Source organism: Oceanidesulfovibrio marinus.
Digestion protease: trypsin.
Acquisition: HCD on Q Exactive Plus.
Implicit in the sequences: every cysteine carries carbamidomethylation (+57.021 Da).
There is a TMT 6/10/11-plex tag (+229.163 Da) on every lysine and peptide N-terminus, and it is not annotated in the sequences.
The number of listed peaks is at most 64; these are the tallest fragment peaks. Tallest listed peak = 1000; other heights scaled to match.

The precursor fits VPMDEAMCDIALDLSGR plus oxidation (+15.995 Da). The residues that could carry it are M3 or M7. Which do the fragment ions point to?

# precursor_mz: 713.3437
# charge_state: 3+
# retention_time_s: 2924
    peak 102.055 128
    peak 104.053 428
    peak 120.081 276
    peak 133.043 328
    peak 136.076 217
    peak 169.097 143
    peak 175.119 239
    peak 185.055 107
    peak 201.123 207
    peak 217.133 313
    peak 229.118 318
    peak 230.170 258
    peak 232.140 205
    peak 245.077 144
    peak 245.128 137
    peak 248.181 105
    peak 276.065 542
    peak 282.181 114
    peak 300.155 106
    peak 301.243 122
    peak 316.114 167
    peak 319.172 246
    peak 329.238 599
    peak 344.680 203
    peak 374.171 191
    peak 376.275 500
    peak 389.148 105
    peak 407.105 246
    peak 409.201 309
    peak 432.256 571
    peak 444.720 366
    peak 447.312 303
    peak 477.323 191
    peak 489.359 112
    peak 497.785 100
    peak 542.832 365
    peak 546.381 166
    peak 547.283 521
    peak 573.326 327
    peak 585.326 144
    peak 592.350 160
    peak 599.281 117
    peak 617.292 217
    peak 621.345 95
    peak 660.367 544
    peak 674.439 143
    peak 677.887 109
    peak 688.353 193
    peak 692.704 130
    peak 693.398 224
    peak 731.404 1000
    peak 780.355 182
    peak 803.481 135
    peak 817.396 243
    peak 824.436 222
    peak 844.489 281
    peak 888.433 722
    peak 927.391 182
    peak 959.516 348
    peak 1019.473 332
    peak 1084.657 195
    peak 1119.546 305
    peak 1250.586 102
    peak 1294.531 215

Localization to M3 is in line with b3 at 573.326, b5 at 817.396 and b6 at 888.433; localization to M7 is not. The modification is on M3: VPM[Oxidation]DEAMCDIALDLSGR.

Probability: 0.98
What each peak is:
* 102.055 = E immonium
* 104.053 = M immonium
* 133.043 = C(cam) immonium
* 175.119 = y1
* 201.123 = internal LS
* 229.118 = internal DI
* 230.170 = tag ion
* 232.140 = y2
* 245.077 = internal DE
* 276.065 = internal CD
* 300.155 = internal DIA
* 301.243 = a1
* 316.114 = internal DEA
* 319.172 = y3
* 329.238 = b1
* 389.148 = internal CDI
* 407.105 = internal MCD
* 432.256 = y4
* 547.283 = y5
* 573.326 = b3
* 660.367 = y6
* 688.353 = b4
* 731.404 = y7
* 817.396 = b5
* 824.436 = b6-CH4SO
* 844.489 = y8
* 888.433 = b6
* 959.516 = y9
* 1019.473 = b7
* 1119.546 = y10
* 1250.586 = y11
* 1294.531 = b9